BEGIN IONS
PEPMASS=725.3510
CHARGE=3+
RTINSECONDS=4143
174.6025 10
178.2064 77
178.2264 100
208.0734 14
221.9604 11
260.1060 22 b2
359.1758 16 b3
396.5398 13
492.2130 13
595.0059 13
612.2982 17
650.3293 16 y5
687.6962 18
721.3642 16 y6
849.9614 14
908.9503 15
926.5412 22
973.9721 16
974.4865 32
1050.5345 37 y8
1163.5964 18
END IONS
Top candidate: VC[+57.0215]VVC[+57.0215]YETISK[+114.0429]AQAFER
Estimated probability: 0.90
Modifications: carbamidomethylation on C2, carbamidomethylation on C5 and a diglycine remnant of ubiquitin on K11
Monoisotopic mass: 2173.0296 Da
Mass error: +0.7 ppm
Matched intensity: 21%
Cleavages seen: 5 of 16
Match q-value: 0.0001
Species: Homo sapiens
Precursor neutral mass: 2173.031 Da
Stretches of unproven order: V1-C2, V4-I9, S10-K11, Q13-R17

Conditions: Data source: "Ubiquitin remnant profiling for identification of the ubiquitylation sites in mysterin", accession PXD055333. Sample: Homo sapiens. Recorded for this sample: strain: HEK293T; material: cells; extract: K-ε-GG ubiquitin remnant peptide enrichment. The protease here was trypsin. Mass spectrometer: Orbitrap Fusion Lumos. Fragmentation method: HCD.